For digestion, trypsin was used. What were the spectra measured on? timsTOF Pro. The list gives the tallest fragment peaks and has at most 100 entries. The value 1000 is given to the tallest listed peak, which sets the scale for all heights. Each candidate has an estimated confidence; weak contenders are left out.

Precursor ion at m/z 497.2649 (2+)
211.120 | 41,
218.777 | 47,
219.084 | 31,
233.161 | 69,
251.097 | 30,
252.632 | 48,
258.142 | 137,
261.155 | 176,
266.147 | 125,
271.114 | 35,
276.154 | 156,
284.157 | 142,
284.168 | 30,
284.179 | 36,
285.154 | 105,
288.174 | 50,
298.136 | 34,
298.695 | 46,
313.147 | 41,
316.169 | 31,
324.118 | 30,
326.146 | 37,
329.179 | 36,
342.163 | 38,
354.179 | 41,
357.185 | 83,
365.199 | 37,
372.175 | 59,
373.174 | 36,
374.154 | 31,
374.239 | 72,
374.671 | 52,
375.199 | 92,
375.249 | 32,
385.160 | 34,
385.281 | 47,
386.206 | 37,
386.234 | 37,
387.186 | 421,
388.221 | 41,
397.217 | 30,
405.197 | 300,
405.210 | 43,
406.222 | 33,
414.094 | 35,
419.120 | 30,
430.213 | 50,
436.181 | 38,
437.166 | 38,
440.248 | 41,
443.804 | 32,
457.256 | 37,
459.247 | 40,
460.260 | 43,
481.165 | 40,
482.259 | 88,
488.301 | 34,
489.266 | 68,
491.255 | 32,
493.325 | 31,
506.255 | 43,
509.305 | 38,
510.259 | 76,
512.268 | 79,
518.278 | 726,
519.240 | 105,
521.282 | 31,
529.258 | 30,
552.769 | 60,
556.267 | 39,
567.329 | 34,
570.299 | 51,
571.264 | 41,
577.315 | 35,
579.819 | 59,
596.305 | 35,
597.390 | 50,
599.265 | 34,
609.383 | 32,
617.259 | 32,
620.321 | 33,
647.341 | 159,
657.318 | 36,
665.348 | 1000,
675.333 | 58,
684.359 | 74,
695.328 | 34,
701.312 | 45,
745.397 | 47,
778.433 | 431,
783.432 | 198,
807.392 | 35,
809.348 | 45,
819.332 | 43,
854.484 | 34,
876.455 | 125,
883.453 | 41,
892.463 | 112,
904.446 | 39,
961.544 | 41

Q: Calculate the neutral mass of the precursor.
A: 992.515 Da, i.e. (m/z − 1.00728) × 2.

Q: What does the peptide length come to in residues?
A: A total of 8 residues.

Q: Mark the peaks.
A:
y2 276.154
y3 405.197
y4 518.278
y5 665.348
y6 778.433
y7 892.463
b3 329.179
y2-H2O 258.142
y3-H2O 387.186
y5-H2O 647.341
internal IEE 372.175
internal IFI 374.239
internal NIF 375.199
internal FIEE 519.240

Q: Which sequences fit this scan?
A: TNIFIEEK [99%]